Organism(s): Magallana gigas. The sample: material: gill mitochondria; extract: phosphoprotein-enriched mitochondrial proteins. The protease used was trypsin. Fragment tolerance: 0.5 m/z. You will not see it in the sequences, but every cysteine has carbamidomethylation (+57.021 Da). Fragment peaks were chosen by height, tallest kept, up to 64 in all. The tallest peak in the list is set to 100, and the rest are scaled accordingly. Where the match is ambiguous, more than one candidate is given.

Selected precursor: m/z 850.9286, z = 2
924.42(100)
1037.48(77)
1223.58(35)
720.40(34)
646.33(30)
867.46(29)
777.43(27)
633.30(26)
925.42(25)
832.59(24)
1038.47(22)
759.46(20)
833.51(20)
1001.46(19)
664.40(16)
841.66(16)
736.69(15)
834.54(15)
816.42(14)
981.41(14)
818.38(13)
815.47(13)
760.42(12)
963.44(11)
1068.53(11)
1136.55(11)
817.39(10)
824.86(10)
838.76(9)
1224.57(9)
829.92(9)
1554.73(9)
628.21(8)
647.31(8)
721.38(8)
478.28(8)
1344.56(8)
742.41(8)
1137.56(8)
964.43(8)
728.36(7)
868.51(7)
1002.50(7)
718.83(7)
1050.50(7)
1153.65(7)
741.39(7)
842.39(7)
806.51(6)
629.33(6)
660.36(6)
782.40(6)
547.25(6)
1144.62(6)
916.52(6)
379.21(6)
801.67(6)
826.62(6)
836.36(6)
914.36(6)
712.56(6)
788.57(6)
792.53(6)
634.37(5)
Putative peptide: TYNVSVIGFSGSENVK
Probability: 99%
Chemical formula: C75H117N19O26; Calculated mass: 1699.8417 Da; Precursor error: +0.5 ppm; Share of listed intensity explained: 64%; Bonds covered: 10 of 15; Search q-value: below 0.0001; Protein match: Rho GTPase-activating protein 5 (CGI_10028030, K1S493); Protein's organism: Magallana gigas; Order taken from the database: T1-Y2, G11-V15
Labelled peaks: 633.30 -> y6, 720.40 -> y7, 867.46 -> y8, 924.42 -> y9, 1037.48 -> y10, 1136.55 -> y11, 1223.58 -> y12, 718.83 -> y14^2, 379.21 -> b3, 478.28 -> b4, 664.40 -> b6, 777.43 -> b7, 981.41 -> b9, 1068.53 -> b10, 1554.73 -> b15, 547.25 -> b5-H2O, 646.33 -> b6-H2O, 759.46 -> b7-H2O, 816.42 -> b8-H2O, 963.44 -> b9-H2O, 1050.50 -> b10-H2O, 806.51 -> a8, 634.37 -> y6+i, 721.38 -> y7+i, 868.51 -> y8+i, 925.42 -> y9+i, 1038.47 -> y10+i, 1137.56 -> y11+i, 1224.57 -> y12+i